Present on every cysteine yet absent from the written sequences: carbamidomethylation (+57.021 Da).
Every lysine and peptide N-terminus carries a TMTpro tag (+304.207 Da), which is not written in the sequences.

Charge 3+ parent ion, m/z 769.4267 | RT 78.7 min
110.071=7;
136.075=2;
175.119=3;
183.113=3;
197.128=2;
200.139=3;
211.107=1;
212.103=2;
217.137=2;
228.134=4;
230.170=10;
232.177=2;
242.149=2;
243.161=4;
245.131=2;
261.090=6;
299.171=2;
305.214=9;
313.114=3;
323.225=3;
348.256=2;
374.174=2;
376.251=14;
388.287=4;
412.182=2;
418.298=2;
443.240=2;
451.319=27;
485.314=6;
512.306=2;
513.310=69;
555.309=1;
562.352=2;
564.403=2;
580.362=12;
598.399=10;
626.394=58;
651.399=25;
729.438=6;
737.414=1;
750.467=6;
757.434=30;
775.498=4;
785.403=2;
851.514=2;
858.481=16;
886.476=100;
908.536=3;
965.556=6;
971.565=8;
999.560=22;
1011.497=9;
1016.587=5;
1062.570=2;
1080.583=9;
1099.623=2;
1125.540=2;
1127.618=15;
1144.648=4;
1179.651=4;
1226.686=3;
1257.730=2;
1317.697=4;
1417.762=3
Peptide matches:
  AHLMEIQVN(deam)GGTVAEK (99%)
Mods: deamidation on N9; Formula: C88[13C]14H170N22[15N]4O31S; Theoretical neutral mass: 2305.2597 Da; Backbone bonds with an ion: 15 of 15; Protein match: Large ribosomal subunit protein uL3 (Rpl3, P27659); Residues: 178-193; Precursor neutral mass: 2305.258 Da
Interpreted peaks: 110.071 (H immonium), 200.139 (int(QV-CO)), 217.137 (int(LM-CO)), 228.134 (int(QV)), 242.149 (int(IQ)), 245.131 (int(LM)), 261.090 (int(ME)), 305.214 (cleaved tag), 348.256 (a1), 374.174 (int(LME)), 376.251 (b1), 451.319 (y1), 485.314 (a2), 513.310 (b2), 555.309 (b7-H2O++), 562.352 (y2-H2O), 580.362 (y2), 598.399 (a3), 626.394 (b3), 651.399 (y3), 729.438 (a4), 750.467 (y4), 757.434 (b4), 851.514 (y5), 858.481 (a5), 886.476 (b5), 908.536 (y6), 965.556 (y7), 971.565 (a6), 999.560 (b6), 1062.570 (y8-H2O), 1080.583 (y8), 1099.623 (a7), 1127.618 (b7), 1179.651 (y9), 1226.686 (b8)

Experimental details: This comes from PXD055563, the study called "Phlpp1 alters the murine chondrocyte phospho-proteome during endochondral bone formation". Sampled organism(s): Mus musculus. Sample conditions: material: chondrocytes; extract: total protein (unenriched); fraction: 04. The protease used was trypsin. Spectrometer: Orbitrap Fusion Lumos.